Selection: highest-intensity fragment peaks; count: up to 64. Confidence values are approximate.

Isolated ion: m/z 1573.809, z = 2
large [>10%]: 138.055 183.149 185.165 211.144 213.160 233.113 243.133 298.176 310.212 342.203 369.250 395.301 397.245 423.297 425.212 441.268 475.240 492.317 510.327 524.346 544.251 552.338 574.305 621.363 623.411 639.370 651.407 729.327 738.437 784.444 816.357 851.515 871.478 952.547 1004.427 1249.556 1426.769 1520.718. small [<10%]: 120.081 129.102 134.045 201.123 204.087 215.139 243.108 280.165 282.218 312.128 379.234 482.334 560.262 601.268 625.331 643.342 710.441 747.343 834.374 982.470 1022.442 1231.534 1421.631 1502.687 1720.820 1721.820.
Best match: GGLGGGYGGASGMGGITAVTVNQSLLSPLVLEVD
Confidence: probable, 90%
Modified residues: none | Molecular formula: C136H224N36O47S | Calculated mass: 3145.5965 Da | Species: Homo sapiens | Precursor neutral mass: 3145.603 Da | Stretches of unproven order: G1-A10, G12-M13, G14-I16, T17-A18, T20-V21, N22-L26, P28-L29, L31-E32
Fragment matches: [(134.05, "y1"), (233.11, "y2"), (280.17, "internal-LSP-18"), (298.18, "internal-LSP"), (310.21, "internal-PLV"), (342.20, "internal-VLE"), (397.25, "internal-SPLV"), (423.30, "internal-PLVL"), (441.27, "internal-VLEV"), (475.24, "y4"), (544.25, "b7-18"), (552.34, "internal-PLVLE"), (574.31, "y5"), (601.27, "b8-18"), (651.41, "internal-PLVLEV"), (729.33, "b10-18"), (747.34, "b10"), (784.44, "y7"), (816.36, "b11-18"), (834.37, "b11"), (871.48, "y8"), (1004.43, "b13-18"), (1022.44, "b13"), (1249.56, "b16"), (1421.63, "b18"), (1426.77, "y13"), (1520.72, "b19"), (1720.82, "b21"), (1721.82, "b21 M+1")]

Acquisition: Source organism: Homo sapiens. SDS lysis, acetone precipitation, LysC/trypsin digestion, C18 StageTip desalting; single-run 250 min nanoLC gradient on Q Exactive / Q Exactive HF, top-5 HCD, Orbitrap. Recorded for this sample: material: cell line; strain: OVCA433. Fragmentation was done with HCD.